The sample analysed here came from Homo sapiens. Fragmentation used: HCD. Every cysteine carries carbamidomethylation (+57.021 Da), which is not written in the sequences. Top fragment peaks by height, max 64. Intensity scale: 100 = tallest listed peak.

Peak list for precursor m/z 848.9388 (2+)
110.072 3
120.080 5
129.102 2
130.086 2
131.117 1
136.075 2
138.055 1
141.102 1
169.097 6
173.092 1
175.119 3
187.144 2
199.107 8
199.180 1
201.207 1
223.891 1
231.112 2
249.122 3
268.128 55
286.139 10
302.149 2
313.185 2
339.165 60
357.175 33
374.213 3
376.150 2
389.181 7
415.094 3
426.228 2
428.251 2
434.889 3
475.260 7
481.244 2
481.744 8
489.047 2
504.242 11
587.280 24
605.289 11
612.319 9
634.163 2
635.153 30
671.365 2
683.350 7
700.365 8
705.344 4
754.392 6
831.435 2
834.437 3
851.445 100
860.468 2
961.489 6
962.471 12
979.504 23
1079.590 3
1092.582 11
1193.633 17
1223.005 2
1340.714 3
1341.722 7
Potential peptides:
  (+42.01)-GVSAFTLQPAAHTGAAR, 0.99
Modified residues: acetylation on the N-terminus
Theoretical neutral mass: 1695.8693 Da
Share of listed intensity explained: 83%
Bond coverage: 13 of 16
Observed mass: 1695.863 Da
Order taken from the database: G1-V2, G14-A16
Explained peaks: 110.072 immonium H | 120.080 immonium F | 141.102 int PA-CO | 169.097 int PA | 175.119 y1+ | 199.107 b2+ | 231.112 int FT-H2O | 249.122 int FT | 268.128 b3-H2O+ | 286.139 b3+ | 339.165 b4-H2O+ | 357.175 b4+ | 374.213 y4+ | 426.228 y9++ | 475.260 y5+ | 481.744 y10-NH3++ | 504.242 b5+ | 587.280 b6-H2O+ | 605.289 b6+ | 612.319 y6+ | 683.350 y7+ | 700.365 b7-H2O+ | 754.392 y8+ | 851.445 y9+ | 961.489 y10-H2O+ | 962.471 y10-NH3+ | 979.504 y10+ | 1092.582 y11+ | 1193.633 y12+ | 1340.714 y13+